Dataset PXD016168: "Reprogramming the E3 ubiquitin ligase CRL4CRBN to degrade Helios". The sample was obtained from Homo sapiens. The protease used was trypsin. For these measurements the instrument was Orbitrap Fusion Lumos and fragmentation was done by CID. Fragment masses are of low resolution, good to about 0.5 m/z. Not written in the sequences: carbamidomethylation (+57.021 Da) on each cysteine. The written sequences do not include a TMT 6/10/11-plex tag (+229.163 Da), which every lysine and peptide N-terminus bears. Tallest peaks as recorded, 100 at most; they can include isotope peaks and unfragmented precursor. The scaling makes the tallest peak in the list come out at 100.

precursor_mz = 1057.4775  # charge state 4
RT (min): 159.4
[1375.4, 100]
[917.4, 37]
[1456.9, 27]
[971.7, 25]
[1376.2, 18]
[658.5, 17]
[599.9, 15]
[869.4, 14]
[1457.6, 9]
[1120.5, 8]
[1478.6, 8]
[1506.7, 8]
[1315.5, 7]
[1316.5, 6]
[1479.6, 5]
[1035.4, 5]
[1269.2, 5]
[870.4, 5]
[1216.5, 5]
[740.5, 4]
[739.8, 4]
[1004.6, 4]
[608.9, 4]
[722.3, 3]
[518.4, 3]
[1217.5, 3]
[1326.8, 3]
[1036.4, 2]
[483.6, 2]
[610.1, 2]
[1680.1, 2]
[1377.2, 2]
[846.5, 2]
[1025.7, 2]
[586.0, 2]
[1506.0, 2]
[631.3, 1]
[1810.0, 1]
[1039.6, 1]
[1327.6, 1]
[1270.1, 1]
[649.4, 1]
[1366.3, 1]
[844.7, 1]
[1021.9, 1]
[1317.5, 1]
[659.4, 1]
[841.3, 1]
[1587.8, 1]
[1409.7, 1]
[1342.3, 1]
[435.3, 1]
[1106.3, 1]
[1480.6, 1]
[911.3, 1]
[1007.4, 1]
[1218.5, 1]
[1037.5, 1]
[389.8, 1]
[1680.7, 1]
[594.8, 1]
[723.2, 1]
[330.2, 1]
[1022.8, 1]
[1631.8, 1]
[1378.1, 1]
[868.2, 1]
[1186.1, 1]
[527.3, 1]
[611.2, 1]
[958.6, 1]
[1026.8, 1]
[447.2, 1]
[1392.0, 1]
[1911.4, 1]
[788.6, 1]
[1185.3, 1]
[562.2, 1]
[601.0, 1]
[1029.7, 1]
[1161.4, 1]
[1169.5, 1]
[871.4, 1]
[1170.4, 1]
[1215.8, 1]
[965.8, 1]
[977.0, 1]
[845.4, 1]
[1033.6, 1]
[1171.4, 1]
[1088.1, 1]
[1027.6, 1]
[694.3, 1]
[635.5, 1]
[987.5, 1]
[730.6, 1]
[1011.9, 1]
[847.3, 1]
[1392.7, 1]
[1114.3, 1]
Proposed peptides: {"ATCCFPSYVYPDPTQEETYPSNILSHEQSNFCR": 0.90}
Molecular formula: C181[13C]4H269N46[15N]O61S3 | Mass error: +3.6 ppm | Cleavages seen: 7 of 32 | Protein: Centrosomal P4.1-associated protein (CPAP, Q9HC77) | Neutral mass: 4225.881 Da | Stretches of unproven order: A1-C4, P6-Y8, P13-R33
Fragment annotation: 599.9 is b8-H2O(2+) | 608.9 is b8(2+) | 658.5 is b9(2+) | 722.3 is b4 | 723.2 is b4 iso1 | 739.8 is b10(2+) | 869.4 is b5 | 870.4 is b5 iso1 | 917.4 is y23(3+) | 971.7 is y24(3+) | 1004.6 is y25(3+) | 1035.4 is b7-H2O | 1036.4 is b7-H2O iso1 | 1120.5 is y28(3+) | 1216.5 is b8 | 1217.5 is b8 iso1 | 1269.2 is y21(2+) | 1315.5 is b9 | 1316.5 is b9 iso1 | 1326.8 is y22(2+) | 1375.4 is y23(2+) | 1456.9 is y24(2+) | 1478.6 is b10 | 1479.6 is b10 iso1